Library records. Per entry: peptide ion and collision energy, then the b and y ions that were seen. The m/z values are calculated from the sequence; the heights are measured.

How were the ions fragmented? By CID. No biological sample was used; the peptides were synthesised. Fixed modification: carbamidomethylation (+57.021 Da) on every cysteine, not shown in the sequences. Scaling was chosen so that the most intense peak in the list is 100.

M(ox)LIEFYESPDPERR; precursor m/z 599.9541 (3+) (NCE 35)
175.12; 1 [y1]
261.13; 10 [b2]
279.16; 9 [y4^2]
331.22; 3 [y2]
374.21; 19 [b3]
385.20; 3 [y6^2]
428.72; 17 [y7^2]
493.24; 6 [y8^2]
503.25; 4 [b4]
557.32; 10 [y4]
574.77; 10 [y9^2]
648.30; 25 [y10^2]
712.83; 65 [y11^2]
769.40; 100 [y6]
812.37; 2 [b13^2]
813.39; 2 [b6]
825.91; 9 [y13^2]
942.43; 2 [b7]

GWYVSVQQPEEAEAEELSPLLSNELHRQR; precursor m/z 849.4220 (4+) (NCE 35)
244.11; 3 [b2]
407.17; 29 [b3]
506.24; 20 [b4]
520.27; 6 [y8^2]
576.82; 9 [y9^2]
593.27; 9 [b5]
631.34; 9 [y16^3]
674.35; 23 [y17^3]
681.88; 57 [y11^2]
692.34; 20 [b6]
698.03; 3 [y18^3]
709.42; 6 [y5]
725.40; 100 [y12^2]
741.05; 3 [y19^3]
781.94; 91 [y13^2]
784.06; 9 [y20^3]
820.40; 20 [b7]
838.46; 23 [y6]
859.10; 6 [y22^3]
901.78; 66 [y23^3]
910.98; 94 [y15^2]
934.81; 40 [y24^3]
946.50; 86 [y16^2]
948.46; 51 [b8]
952.51; 3 [y7]
963.82; 94 [y25^3]
996.84; 14 [y26^3]
1011.02; 43 [y17^2]
1039.54; 6 [y8]
1045.51; 6 [b9]
1046.54; 34 [y18^2]
1051.19; 89 [y27^3]
1111.06; 17 [y19^2]
1113.22; 6 [y28^3]
1152.62; 3 [y9]
1174.55; 3 [b10]
1175.59; 9 [y20^2]
1224.11; 71 [y21^2]
1288.14; 11 [y22^2]
1303.60; 3 [b11]

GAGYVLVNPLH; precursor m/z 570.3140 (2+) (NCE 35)
269.16; 2 [y2]
349.15; 17 [b4]
366.21; 30 [y3]
396.24; 4 [y7^2]
448.22; 53 [b5]
477.77; 6 [y8^2]
480.26; 58 [y4]
506.28; 6 [y9^2]
541.80; 9 [y10^2]
561.30; 77 [b6]
579.32; 48 [y5]
660.37; 41 [b7]
692.41; 100 [y6]
774.41; 14 [b8]
791.48; 65 [y7]
871.47; 1 [b9]
954.54; 1 [y8]
984.55; 2 [b10]
1011.56; 3 [y9]

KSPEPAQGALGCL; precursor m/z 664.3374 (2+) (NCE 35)
216.13; 2 [b2]
292.13; 13 [y2]
349.15; 17 [y3]
398.20; 1 [b8^2]
433.72; 1 [b9^2]
442.23; 46 [b4]
462.24; 19 [y4]
490.26; 4 [b10^2]
518.77; 4 [b11^2]
533.28; 4 [y5]
539.28; 2 [b5]
590.30; 51 [y6]
598.79; 66 [b12^2]
610.32; 18 [b6]
718.36; 11 [y7]
738.38; 36 [b7]
789.39; 3 [y8]
795.40; 6 [b8]
866.44; 37 [b9]
886.45; 100 [y9]
979.52; 64 [b10]
1036.54; 22 [b11]
1112.54; 18 [y11]
1196.57; 1 [b12]

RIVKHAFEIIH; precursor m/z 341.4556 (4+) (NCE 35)
156.08; 100 [y1]
185.13; 16 [b3^2]
269.16; 63 [y2]
270.19; 79 [b2]
284.84; 68 [b7^3]
317.71; 26 [b5^2]
327.86; 58 [b8^3]
329.68; 32 [y5^2]
332.19; 11 [y8^3]
353.23; 95 [b6^2]
365.20; 21 [y6^2]
369.26; 21 [b3]
382.24; 89 [y3]
403.25; 11 [b10^3]
426.76; 42 [b7^2]
433.73; 16 [y7^2]
491.29; 58 [b8^2]
497.36; 21 [b4]
497.78; 32 [y8^2]
511.29; 89 [y4]
547.83; 53 [b9^2]

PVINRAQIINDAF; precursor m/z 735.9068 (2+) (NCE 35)
237.12; 2 [y2]
310.21; 2 [b3]
352.15; 2 [y3]
390.23; 1 [b7^2]
424.26; 1 [b4]
446.77; 10 [b8^2]
466.19; 10 [y4]
503.31; 12 [b9^2]
524.28; 2 [y9^2]
560.34; 13 [b10^2]
579.28; 17 [y5]
580.36; 14 [b5]
581.30; 4 [y10^2]
617.85; 66 [b11^2]
637.85; 3 [y11^2]
651.39; 11 [b6]
653.37; 100 [b12^2]
687.38; 2 [y12^2]
692.36; 14 [y6]
779.45; 33 [b7]
820.42; 5 [y7]
891.46; 4 [y8]
892.54; 58 [b8]
1005.62; 65 [b9]
1047.56; 3 [y9]
1119.66; 7 [b10]
1161.60; 5 [y10]
1234.69; 2 [b11]
1274.69; 5 [y11]
1305.73; 2 [b12]